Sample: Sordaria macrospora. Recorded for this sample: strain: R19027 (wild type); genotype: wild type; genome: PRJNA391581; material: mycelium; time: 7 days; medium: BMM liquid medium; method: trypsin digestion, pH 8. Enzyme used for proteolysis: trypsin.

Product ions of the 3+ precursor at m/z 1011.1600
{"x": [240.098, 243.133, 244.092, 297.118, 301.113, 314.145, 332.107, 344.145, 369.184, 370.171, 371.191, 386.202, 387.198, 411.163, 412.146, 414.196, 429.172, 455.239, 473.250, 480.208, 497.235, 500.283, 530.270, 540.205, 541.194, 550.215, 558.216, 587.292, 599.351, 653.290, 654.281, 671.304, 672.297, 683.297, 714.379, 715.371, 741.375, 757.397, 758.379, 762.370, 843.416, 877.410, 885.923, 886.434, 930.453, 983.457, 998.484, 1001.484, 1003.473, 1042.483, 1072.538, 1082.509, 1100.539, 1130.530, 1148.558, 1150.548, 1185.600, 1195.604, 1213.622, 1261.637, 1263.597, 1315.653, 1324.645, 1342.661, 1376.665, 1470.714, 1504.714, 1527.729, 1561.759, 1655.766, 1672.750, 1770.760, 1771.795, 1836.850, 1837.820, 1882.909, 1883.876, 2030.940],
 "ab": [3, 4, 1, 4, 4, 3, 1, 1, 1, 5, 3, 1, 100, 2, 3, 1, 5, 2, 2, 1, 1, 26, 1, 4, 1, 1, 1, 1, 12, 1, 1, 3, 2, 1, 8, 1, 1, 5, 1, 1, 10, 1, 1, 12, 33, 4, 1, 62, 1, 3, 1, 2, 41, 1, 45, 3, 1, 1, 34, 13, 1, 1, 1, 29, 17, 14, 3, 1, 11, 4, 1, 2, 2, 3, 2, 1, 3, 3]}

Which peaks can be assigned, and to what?
mz,ion
243.13,int LE
244.09,int QD
301.11,int GQD
314.15,b7-NH3^2+
332.11,int SED
344.15,int EDV
369.18,y3-H2O
370.17,y3-NH3
371.19,int LEQ
387.20,y3
414.20,int GQDL
429.17,int QGQD
455.24,b4-H2O
473.25,b4
500.28,y4
530.27,b5
587.29,b6
599.35,y5
714.38,y6
757.40,b8
843.42,y7
877.41,b17-NH3^2+
885.92,b17^2+
886.43,b9
930.45,y8
983.46,b10-H2O
1072.54,a11
1082.51,b11-H2O
1100.54,b11
1130.53,y10-H2O
1148.56,y10
1150.55,b22-H2O^2+
1195.60,b12-H2O
1213.62,b12
1261.64,y11
1324.65,b13-H2O
1342.66,b13
1376.67,y12
1470.71,b14
1504.71,y13
1527.73,b15
1561.76,y14

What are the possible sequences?
KGWTGGGLEDVLEQGQDLFASEDVIPDR
Est. probability: 0.99

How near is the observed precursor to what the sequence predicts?
Referenced to the computed m/z of 1011.1596, the error is +0.4 ppm.

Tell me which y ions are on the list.
y3, y4, y5, y6, y7, y8, y10, y11, y12, y13 and y14.

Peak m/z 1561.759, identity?
Assignment for m/z 1561.759: y14, i.e. the last 14 residues (GQDLFASEDVIPDR), charge 1+.